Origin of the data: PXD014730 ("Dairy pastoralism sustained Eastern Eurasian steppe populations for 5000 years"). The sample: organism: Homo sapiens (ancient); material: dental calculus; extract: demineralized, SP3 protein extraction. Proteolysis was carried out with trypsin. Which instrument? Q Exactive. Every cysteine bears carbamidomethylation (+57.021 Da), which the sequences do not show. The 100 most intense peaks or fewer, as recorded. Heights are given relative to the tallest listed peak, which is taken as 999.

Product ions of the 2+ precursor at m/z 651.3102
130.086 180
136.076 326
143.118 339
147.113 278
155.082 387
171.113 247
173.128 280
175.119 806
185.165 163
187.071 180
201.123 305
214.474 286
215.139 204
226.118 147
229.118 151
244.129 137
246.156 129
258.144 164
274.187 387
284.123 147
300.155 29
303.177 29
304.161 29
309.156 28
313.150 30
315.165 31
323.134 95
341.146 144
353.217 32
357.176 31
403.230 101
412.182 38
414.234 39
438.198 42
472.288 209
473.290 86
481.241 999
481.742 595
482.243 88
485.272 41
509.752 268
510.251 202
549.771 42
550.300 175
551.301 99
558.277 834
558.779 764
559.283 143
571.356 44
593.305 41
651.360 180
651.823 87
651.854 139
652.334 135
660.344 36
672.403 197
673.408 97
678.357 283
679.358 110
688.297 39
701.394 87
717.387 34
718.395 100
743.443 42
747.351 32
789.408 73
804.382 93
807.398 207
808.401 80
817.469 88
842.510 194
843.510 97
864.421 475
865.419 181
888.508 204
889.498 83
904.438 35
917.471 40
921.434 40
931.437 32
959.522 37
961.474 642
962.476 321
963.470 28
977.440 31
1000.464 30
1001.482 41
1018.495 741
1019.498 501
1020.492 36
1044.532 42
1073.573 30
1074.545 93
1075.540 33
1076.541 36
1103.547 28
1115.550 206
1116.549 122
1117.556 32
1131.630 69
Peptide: ADPGPGEQFEVR
Reliability: 0.99
Could also be: -
Modifications: none
Calculated monoisotopic mass: 1300.6048 Da
Precursor mass error: +0.8 ppm
Explained intensity: 64%
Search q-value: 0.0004
Neutral mass: 1300.606 Da
Annotation: 155.082 internal PG; 175.119 y1; 187.071 b2; 201.123 internal EV-CO; 229.118 internal EV; 274.187 y2; 284.123 b3; 309.156 internal PGPG; 313.150 a4; 323.134 b4-H2O; 341.146 b4; 403.230 y3; 412.182 internal PGEQ; 438.198 b5; 481.241 y8 2+; 481.742 y8 2+ isotope; 482.243 y8 2+ 2nd isotope; 509.752 y9 2+; 510.251 y9 2+ isotope; 550.300 y4; 551.301 y4 isotope; 558.277 y10 2+; 558.779 y10 2+ isotope; 559.283 y10 2+ 2nd isotope; 660.344 y5-H2O; 678.357 y5; 679.358 y5 isotope; 688.297 internal PGEQFE; 807.398 y6; 808.401 y6 isotope; 864.421 y7; 865.419 y7 isotope; 961.474 y8; 962.476 y8 isotope; 1018.495 y9; 1019.498 y9 isotope; 1020.492 y9 2nd isotope; 1115.550 y10; 1116.549 y10 isotope; 1117.556 y10 2nd isotope